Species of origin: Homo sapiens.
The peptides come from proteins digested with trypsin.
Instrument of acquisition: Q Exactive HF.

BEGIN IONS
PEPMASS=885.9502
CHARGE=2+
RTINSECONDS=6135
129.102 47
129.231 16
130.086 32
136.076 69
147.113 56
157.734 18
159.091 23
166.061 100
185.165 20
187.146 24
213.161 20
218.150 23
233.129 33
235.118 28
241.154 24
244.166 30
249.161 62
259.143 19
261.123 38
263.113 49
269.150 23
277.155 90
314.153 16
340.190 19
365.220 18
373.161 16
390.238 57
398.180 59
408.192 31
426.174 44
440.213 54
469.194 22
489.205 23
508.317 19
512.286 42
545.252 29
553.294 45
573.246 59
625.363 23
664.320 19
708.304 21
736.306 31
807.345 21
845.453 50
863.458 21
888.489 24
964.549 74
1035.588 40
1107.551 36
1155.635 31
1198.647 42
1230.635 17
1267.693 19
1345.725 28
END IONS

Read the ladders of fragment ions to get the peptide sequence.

Neutral mass 1769.886 Da (precursor m/z 885.9502, 2+).

From the C-terminus, the y series, with water plus one proton (19.018) as its origin:
y1 147.113: +128.095 = K
y2 218.150: +71.037 = A
y3 365.220: +147.070 = F
y4 512.286: +147.066 = F
y5 625.363: +113.077 = L/I
y? 964.549: +339.186 = an unread stretch
y? 1035.588: +71.039 = A
y? 1198.647: +163.059 = Y
y? 1345.725: +147.078 = F
From the last y ion to the intact peptide (MH+): 425.17 = an unread stretch

The b series is read from the N-terminus and starts from a proton (1.007):
b1 166.061: +165.054 = H with the terminal +27.99
b2 263.113: +97.052 = P
b3 426.174: +163.061 = Y
b4 573.246: +147.072 = F
b5 736.306: +163.060 = Y
b6 807.345: +71.039 = A

These singly charged ions give only part of the sequence: (+27.99)-HPYFYA{339.186}LFFAK. L = Leu or Ile.

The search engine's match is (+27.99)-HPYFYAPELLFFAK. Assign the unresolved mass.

- PEL: calculated 339.179, observed 339.186
Whole peptide: calculated 1769.882 Da, measured 1769.886.

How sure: probable
Identified fragments: b1 at 166.06; y8 at 964.55; imm(Y) at 136.08; b4 at 573.25; a3 at 398.18; y1 at 147.11; b2 at 263.11; y1-H2O at 129.10; b3 at 426.17; y10 at 1198.65; y4 at 512.29; y9 at 1035.59; internal-PY at 261.12; internal-PY-CO at 233.13; y1-NH3 at 130.09; b5 at 736.31; internal-PYF at 408.19; a4 at 545.25; a2 at 235.12; y11 at 1345.73; y2 at 218.15; y5 at 625.36; b6 at 807.35; y3 at 365.22